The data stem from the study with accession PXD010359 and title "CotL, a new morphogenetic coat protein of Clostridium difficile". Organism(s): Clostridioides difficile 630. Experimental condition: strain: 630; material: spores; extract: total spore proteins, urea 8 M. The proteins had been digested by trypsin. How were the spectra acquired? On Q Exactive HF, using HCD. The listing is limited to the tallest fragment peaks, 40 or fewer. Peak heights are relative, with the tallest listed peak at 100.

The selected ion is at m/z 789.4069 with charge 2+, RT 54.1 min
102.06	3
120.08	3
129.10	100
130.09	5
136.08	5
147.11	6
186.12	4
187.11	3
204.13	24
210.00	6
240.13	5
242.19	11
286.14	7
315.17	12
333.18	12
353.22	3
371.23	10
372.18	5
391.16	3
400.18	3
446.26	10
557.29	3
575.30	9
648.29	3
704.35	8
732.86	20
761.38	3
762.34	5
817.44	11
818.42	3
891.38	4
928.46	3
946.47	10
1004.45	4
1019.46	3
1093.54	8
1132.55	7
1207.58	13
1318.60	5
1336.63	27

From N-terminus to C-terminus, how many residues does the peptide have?
13 residues long.

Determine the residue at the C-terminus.
That is lysine (K).

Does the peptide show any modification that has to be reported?
Nope.

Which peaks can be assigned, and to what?
147.11 (y1) | 204.13 (y2) | 333.18 (y3) | 446.26 (y4) | 575.30 (y5) | 704.35 (y6) | 817.44 (y7) | 946.47 (y8) | 1093.54 (y9) | 1207.58 (y10) | 1336.63 (y11) | 732.86 (y12(2+)) | 242.19 (b2) | 371.23 (b3) | 761.38 (b6) | 1132.55 (b9) | 129.10 (y1-H2O) | 130.09 (y1-NH3) | 186.12 (y2-H2O) | 187.11 (y2-NH3) | 315.17 (y3-H2O) | 557.29 (y5-H2O) | 928.46 (y8-H2O) | 1318.60 (y11-H2O) | 353.22 (b3-H2O) | 372.18 (ELE internal) | 391.16 (ENF internal) | 102.06 (E immonium) | 120.08 (F immonium)

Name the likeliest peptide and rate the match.
IKENFELEEIEGK - 0.99

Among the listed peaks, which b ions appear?
b2, b3, b6 and b9.

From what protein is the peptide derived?
SpoOJ/ParA/ParB/repB family protein (CD630_09960, Q18AJ7), residues 275 to 287.